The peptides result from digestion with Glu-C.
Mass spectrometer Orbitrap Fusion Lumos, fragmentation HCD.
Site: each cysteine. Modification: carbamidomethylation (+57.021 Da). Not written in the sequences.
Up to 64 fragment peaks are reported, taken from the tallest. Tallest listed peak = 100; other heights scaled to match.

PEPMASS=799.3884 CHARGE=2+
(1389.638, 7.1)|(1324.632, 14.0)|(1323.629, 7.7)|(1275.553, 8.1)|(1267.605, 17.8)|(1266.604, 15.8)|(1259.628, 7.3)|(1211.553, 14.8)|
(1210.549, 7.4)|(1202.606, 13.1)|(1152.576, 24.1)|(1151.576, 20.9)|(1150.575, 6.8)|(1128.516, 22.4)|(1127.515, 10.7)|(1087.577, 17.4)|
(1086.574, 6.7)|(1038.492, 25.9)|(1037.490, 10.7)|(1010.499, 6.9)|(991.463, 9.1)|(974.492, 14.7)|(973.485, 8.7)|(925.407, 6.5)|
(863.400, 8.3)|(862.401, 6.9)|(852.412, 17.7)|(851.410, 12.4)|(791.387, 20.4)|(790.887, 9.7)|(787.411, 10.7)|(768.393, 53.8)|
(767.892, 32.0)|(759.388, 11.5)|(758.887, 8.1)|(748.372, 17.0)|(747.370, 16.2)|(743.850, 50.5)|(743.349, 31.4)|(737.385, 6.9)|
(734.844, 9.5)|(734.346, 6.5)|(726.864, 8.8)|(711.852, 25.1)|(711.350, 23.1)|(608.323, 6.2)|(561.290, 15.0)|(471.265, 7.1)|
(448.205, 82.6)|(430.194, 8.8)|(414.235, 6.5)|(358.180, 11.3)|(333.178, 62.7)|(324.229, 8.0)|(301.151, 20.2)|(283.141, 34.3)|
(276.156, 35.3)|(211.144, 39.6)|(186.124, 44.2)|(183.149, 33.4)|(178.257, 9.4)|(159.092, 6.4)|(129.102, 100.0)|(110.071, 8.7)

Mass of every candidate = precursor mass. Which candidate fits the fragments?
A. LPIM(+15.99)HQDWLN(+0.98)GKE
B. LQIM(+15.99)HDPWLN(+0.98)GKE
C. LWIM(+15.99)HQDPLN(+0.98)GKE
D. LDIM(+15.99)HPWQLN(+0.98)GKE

LPIM(+15.99)HQDWLN(+0.98)GKE, choice A. Matched b and y ions per candidate: 14 for A, 8 for B, 7 for C and 6 for D.

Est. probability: 99%
Marked peaks:
m/z 276.156: y2
m/z 333.178: y3
m/z 448.205: y4
m/z 561.290: y5
m/z 747.370: y6
m/z 862.401: y7
m/z 1127.515: y9
m/z 211.144: b2
m/z 324.229: b3
m/z 471.265: b4
m/z 608.323: b5
m/z 851.410: b7
m/z 1037.490: b8
m/z 1150.575: b9
m/z 430.194: y4-H2O
m/z 1210.549: y10-CH4SO
m/z 1323.629: y11-CH4SO
m/z 787.411: b7-CH4SO
m/z 973.485: b8-CH4SO
m/z 1086.574: b9-CH4SO
m/z 183.149: a2
m/z 301.151: N(+0.98)GK internal
m/z 358.180: PIM(+15.99) internal
m/z 414.235: LN(+0.98)GK internal
m/z 110.071: imm(H)
m/z 159.092: imm(W)